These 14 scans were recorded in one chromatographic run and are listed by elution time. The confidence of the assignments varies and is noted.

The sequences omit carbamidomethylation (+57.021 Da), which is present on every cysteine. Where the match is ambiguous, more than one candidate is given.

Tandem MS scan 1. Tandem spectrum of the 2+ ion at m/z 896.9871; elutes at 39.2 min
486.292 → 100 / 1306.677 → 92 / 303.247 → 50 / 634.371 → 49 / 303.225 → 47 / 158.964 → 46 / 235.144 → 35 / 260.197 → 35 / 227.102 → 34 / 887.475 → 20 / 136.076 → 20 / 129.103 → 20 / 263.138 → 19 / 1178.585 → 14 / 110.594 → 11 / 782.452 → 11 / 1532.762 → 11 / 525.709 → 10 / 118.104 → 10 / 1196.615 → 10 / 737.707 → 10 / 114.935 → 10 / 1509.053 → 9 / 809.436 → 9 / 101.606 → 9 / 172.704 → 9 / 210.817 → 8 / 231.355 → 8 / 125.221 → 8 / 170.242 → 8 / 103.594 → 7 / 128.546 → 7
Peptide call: YVFDVRPEATKPEIK selected as M+1, probability 0.85
Mods: none | Bond coverage: 5 of 14 | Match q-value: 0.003 | From protein: Large ribosomal subunit protein uL23 (rplW, P73318) | Taxon: Synechocystis sp. | Stretches of unproven order: Y1-V2, F3-D4, V5-T10, P12-E13, I14-K15
Assigned peaks: 129.103 y1-H2O | 136.076 immonium Y | 227.102 PE internal | 235.144 a2 | 260.197 y2 | 263.138 b2 | 486.292 y4 | 634.371 y11++ | 887.475 parent-H2O++ | 1178.585 b10 | 1306.677 b11 | 1532.762 b13

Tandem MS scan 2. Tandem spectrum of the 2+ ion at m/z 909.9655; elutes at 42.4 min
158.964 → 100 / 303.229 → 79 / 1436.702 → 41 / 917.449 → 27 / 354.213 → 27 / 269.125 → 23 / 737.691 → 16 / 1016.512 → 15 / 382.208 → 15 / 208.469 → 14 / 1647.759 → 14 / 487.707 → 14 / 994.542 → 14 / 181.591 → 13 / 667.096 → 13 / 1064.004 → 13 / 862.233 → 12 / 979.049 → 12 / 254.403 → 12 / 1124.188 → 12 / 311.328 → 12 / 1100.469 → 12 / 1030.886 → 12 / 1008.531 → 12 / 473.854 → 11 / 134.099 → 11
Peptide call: GPNIGTYVVGVNAHEYK selected as M+1, probability 0.90
Mods: none | Bond coverage: 4 of 16 | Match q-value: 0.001 | From protein: Glyceraldehyde-3-phosphate dehydrogenase 2 (gap2, P80505) | Taxon: Synechocystis sp. | Stretches of unproven order: G1-N3, G5-V8, G10-K17
Assigned peaks: 269.125 b3 | 354.213 a4 | 382.208 b4 | 917.449 y8 | 1016.512 y9 | 1436.702 y13

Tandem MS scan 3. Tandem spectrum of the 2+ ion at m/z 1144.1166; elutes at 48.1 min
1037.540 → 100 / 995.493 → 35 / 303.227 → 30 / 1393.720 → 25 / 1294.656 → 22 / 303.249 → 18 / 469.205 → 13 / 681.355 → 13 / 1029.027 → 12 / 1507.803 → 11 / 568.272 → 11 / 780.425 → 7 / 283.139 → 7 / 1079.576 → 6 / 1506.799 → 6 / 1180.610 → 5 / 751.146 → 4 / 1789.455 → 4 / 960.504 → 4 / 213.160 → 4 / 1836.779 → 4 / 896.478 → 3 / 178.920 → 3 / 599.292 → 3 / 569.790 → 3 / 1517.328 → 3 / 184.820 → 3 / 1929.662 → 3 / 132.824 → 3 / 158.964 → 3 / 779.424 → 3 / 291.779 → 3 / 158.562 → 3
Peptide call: LVPGQGEVIVNGKPGEIYFNR selected as M+1, probability 0.99
Mods: none | Bond coverage: 10 of 20 | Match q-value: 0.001 | From protein: Small ribosomal subunit protein uS9 (rpsI, P73293) | Taxon: Synechocystis sp. | Stretches of unproven order: L1-V2, P3-G4, G6-E7, G12-K13, P14-I17, Y18-R21
Assigned peaks: 213.160 b2 | 283.139 PGQ internal | 469.205 PGQGE internal | 568.272 PGQGEV internal | 599.292 y4 | 681.355 b7 | 779.424 b16-NH3++ | 780.425 b8 | 896.478 y16++ | 960.504 y17++ | 995.493 y8 | 1029.027 y19-NH3++ | 1037.540 y19++ | 1180.610 y10 | 1294.656 y11 | 1393.720 y12 | 1506.799 y13 | 1507.803 y13 isotope

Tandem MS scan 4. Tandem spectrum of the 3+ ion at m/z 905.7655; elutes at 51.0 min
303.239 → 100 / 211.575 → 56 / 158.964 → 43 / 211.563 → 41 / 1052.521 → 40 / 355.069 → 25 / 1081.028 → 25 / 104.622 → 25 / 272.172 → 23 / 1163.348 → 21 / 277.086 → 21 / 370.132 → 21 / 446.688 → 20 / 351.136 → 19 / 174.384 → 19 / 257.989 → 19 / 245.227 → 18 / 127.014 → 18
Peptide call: EM[Oxidation]LYGPENEELVNHTNLVDVEPR selected as M+2, probability 0.60
Assigned peaks: 272.172 y2 | 277.086 b2 | 1052.521 y18++ | 1081.028 y19++

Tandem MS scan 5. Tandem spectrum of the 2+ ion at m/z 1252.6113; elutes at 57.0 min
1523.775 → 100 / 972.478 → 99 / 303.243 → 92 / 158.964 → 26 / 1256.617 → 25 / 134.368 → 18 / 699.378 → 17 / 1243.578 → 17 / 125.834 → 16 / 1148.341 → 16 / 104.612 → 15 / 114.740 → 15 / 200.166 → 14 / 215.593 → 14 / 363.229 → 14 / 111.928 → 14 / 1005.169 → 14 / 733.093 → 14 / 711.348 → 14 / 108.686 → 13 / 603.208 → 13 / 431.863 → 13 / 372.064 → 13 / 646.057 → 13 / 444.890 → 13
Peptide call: LVETNM[Oxidation]EFPGLANVPSHLEFDK selected as M+1, probability 0.60
Assigned peaks: 711.348 PSHLEF internal | 972.478 y8 | 1243.578 parent-NH3++ | 1256.617 y11 | 1523.775 y14

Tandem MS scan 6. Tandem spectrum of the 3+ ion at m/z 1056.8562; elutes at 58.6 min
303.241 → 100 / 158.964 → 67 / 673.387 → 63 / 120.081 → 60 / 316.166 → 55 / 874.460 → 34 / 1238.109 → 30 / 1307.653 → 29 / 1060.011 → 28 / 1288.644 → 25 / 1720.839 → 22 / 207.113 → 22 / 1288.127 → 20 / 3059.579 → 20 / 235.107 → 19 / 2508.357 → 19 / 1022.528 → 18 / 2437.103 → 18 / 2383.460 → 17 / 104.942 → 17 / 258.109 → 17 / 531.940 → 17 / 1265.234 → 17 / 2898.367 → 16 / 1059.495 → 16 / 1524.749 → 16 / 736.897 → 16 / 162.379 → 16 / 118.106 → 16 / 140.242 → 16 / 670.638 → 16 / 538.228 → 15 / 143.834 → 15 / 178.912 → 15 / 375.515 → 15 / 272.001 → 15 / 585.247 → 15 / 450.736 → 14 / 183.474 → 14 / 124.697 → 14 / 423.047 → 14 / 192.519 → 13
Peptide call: FSVEQTGVTVSFYGGALDGQTFSNPSDVKK selected as M+3, probability 0.60
Assigned peaks: 120.081 immonium F | 207.113 a2 | 235.107 b2 | 316.166 b3-H2O | 673.387 y6 | 874.460 y8 | 1059.495 y20++ | 1288.127 y25++ | 1307.653 y12 | 1720.839 y17

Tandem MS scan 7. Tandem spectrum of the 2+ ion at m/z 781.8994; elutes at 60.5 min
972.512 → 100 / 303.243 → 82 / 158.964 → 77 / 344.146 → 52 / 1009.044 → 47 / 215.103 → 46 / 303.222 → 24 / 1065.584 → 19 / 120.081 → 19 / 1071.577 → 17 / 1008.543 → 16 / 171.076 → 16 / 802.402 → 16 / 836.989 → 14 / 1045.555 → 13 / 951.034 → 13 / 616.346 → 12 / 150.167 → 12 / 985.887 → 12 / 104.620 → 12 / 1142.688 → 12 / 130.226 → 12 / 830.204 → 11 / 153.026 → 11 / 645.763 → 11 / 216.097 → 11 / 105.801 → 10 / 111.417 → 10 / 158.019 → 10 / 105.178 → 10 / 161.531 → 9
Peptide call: DVEFVGIADVNVER selected as M+1, probability 0.90
Mods: none | Bond coverage: 6 of 13 | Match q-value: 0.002 | From protein: Slr0338 protein (slr0338, Q55548) | Taxon: Synechocystis sp. | Stretches of unproven order: D1-V2, G6-I7, A8-D9, V10-R14
Assigned peaks: 120.081 immonium F | 215.103 b2 | 344.146 b3 | 616.346 y5 | 802.402 y7 | 972.512 y9 | 1071.577 y10

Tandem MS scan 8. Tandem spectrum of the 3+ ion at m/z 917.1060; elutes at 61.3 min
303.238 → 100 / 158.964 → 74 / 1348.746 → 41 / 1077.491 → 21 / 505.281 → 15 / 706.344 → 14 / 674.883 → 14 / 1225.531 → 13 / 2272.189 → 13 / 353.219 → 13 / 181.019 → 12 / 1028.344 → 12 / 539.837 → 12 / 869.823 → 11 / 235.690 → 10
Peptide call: TPEEVWVAGASGNLLM[Oxidation]SQDGGQTWAK selected as M+1, probability 0.60
Assigned peaks: 505.281 y4 | 1077.491 y10

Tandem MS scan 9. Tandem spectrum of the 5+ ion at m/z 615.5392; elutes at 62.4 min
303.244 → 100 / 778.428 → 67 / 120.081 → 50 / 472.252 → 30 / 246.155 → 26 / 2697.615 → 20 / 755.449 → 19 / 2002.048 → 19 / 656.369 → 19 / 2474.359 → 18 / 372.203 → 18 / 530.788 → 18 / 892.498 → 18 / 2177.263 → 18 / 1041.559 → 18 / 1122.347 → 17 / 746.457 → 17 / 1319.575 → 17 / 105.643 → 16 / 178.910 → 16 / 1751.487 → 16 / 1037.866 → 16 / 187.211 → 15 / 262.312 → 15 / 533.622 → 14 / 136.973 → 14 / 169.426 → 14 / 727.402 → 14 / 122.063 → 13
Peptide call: LNHHLAGLFGVSSLAWAGHLVHVAIPEAR selected as M+1, probability 0.90
Mods: none | Bond coverage: 9 of 28 | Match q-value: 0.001 | From protein: Photosystem I P700 chlorophyll a apoprotein A2 (psaB, P29255) | Taxon: Synechocystis sp. | Stretches of unproven order: L1-G7, L8-G10, V11-A15, W16-L20, A24-I25, P26-E27, A28-R29
Assigned peaks: 120.081 immonium F | 246.155 y2 | 372.203 b7++ | 472.252 y4 | 530.788 b10++ | 656.369 y6 | 755.449 y7 | 778.428 y14++ | 892.498 y8 | 1041.559 b20++

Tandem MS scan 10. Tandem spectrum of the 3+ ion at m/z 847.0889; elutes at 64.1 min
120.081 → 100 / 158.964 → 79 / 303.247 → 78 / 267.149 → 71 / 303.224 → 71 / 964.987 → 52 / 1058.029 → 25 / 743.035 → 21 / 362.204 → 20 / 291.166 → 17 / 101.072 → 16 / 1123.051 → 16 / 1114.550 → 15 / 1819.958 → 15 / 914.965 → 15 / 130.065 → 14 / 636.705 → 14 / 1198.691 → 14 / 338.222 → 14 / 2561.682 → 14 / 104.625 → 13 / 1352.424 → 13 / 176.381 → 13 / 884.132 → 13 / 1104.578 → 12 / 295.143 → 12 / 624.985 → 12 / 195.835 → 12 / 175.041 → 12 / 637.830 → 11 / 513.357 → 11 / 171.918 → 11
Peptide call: FFQWTYNASDRLAFSEVLASGK selected as M+2, probability 0.60
Assigned peaks: 101.072 immonium Q | 120.081 immonium F | 267.149 a2 | 291.166 y3 | 295.143 b2 | 362.204 y4 | 964.987 y18++ | 1058.029 y19++

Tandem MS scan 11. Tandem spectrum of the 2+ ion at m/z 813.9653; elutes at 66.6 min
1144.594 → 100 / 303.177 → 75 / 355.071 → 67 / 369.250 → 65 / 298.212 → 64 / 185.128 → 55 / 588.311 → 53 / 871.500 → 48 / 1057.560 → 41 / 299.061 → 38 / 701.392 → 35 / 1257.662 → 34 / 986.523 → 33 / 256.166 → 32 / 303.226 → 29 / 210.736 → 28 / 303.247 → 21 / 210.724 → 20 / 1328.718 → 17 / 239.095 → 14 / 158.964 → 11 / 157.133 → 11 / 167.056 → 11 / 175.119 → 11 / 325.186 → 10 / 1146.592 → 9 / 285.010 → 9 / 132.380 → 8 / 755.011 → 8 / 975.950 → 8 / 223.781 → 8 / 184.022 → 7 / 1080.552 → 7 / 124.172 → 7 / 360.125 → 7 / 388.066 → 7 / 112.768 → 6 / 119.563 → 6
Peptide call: IAIALSADGILGLDQR selected as M+1, probability 0.99
Mods: none | Bond coverage: 11 of 15 | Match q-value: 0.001 | From protein: Magnesium-chelatase subunit ChlD (chlD, P72772) | Taxon: Synechocystis sp. | Stretches of unproven order: I1-A2, G9-I10, G12-D14
Assigned peaks: 157.133 a2 | 175.119 y1 | 185.128 b2 | 256.166 AIA internal | 298.212 b3 | 303.177 y2 | 369.250 b4 | 588.311 y5 | 701.392 y6 | 871.500 y8 | 986.523 y9 | 1057.560 y10 | 1144.594 y11 | 1328.718 y13

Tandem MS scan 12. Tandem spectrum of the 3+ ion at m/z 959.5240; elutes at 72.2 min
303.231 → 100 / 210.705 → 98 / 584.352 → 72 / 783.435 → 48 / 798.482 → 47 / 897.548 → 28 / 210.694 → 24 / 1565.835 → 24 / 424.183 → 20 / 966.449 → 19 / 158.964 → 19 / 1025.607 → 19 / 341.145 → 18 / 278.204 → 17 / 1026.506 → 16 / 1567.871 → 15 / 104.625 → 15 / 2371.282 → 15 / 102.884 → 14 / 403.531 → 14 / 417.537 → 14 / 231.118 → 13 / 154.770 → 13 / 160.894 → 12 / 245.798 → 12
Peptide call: ISVNPDGTIEALVPGDATVQVTIPGIAAR selected as M+2, probability 0.60
Assigned peaks: 341.145 PGDA internal | 584.352 y6 | 783.435 y16++ | 798.482 y8 | 897.548 y9 | 1025.607 y10 | 1026.506 b10

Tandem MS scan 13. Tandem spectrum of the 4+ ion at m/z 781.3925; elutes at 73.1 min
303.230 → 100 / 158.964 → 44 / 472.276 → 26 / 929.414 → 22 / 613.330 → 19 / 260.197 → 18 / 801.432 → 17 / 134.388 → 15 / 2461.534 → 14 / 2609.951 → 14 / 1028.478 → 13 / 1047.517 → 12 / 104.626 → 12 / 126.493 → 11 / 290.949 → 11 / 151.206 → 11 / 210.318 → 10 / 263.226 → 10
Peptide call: SNDHIYAQVIDDVAQHTLAAASTLDPDLK selected as M+1, probability 0.60
Assigned peaks: 260.197 y2 | 472.276 y4 | 801.432 y7 | 929.414 b8 | 1028.478 b9

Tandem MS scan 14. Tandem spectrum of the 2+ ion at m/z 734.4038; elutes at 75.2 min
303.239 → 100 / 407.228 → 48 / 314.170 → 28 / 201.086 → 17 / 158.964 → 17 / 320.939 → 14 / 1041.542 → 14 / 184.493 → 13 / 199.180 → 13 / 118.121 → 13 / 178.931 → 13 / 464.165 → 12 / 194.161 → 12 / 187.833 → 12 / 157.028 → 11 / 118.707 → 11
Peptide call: EALIILEFMPYK selected as M+1, probability 0.45
Assigned peaks: 201.086 b2 | 314.170 b3 | 407.228 y3

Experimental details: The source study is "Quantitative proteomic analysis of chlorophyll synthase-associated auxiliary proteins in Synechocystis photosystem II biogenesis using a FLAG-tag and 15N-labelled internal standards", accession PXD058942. The sample derives from Synechocystis sp. PCC 6803. Recorded for this sample: strain: FLAG-ChlG/ΔchlG/ΔhliC; genotype: FLAG-tagged ChlG, chlG deletion, hliC knockout; material: thylakoid membranes; treatment: high light (300 µmol photons m-2 s-1); time: 2 h high light; medium: BG11; extract: anti-FLAG pulldown of FLAG-ChlG complexes. The digestion used trypsin. Spectra from Q Exactive HF.